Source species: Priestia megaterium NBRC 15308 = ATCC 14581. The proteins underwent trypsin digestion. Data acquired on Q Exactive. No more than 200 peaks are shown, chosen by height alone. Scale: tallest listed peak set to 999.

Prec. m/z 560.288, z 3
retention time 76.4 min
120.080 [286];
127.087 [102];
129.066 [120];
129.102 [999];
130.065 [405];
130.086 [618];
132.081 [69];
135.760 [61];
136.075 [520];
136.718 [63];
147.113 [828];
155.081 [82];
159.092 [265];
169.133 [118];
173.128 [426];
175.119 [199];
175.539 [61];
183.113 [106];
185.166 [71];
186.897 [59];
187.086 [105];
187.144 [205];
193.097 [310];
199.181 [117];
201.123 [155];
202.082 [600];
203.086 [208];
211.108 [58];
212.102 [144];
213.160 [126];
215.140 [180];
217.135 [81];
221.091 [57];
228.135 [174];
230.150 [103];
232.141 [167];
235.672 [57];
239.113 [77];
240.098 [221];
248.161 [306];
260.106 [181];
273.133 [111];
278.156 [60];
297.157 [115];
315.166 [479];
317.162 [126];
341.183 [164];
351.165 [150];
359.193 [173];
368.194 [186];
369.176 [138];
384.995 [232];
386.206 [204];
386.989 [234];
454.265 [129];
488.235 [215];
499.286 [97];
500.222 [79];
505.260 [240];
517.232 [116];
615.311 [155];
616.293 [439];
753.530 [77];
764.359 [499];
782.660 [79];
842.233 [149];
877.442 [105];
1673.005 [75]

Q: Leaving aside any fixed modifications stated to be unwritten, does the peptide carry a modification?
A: No.

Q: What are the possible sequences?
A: ISNLAMATLMQQETK, confident, 98%

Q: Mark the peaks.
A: 129.102 is y(1)-H2O+; 147.113 is y(1)+; 130.086 is y(1)-NH3+; 764.359 is y(6)+; 315.166 is b(3)+; 616.293 is y(5)-NH3+; 173.128 is a(2)+; 248.161 is y(2)+; 505.260 is y(4)+; 488.235 is y(4)-NH3+; 386.206 is int. SNLA; 359.193 is y(3)-H2O+; 201.123 is b(2)+; 615.311 is y(5)-H2O+; 317.162 is y(5)++; 297.157 is b(3)-H2O+; 183.113 is b(2)-H2O+; 877.442 is y(7)+; 230.150 is y(2)-H2O+; 499.286 is b(5)+

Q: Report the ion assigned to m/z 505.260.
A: You are looking at y(4)+ at m/z 505.260, which corresponds to the last 4 residues (QETK), charge 1+.

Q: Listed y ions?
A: y1, y2, y4, y5, y6 and y7.

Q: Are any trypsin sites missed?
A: There are none.

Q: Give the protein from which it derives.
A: Homocysteine S-methyltransferase family protein (BG04_3589, A0A0B6AR24), residues 363 to 377.